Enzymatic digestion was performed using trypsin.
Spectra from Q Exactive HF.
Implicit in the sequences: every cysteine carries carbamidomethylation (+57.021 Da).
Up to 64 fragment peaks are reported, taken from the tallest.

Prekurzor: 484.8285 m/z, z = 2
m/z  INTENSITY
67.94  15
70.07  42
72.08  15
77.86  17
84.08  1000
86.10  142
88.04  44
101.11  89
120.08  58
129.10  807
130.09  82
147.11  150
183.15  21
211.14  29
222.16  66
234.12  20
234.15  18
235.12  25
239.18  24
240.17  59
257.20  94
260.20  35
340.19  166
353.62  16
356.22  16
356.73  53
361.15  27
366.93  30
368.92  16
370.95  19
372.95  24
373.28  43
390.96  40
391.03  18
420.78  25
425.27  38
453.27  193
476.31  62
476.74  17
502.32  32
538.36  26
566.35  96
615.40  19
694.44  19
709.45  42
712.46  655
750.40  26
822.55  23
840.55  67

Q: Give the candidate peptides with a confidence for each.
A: KKPLEIIK (confident)

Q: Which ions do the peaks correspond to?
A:
70.07	immonium P
84.08	immonium K-NH3
86.10	immonium L/I
101.11	a1
129.10	y1-H2O
130.09	y1-NH3
147.11	y1
239.18	b2-H2O
240.17	b2-NH3
257.20	b2
260.20	y2
340.19	internal-PLE
356.22	internal-LEI
356.73	y6 2+
373.28	y3
420.78	y7 2+
453.27	internal-PLEI
476.31	p-NH3 2+
502.32	y4
566.35	internal-PLEII
615.40	y5
694.44	y6-H2O
709.45	b6
712.46	y6
822.55	b7
840.55	y7

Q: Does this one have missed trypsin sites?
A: 1, after K1.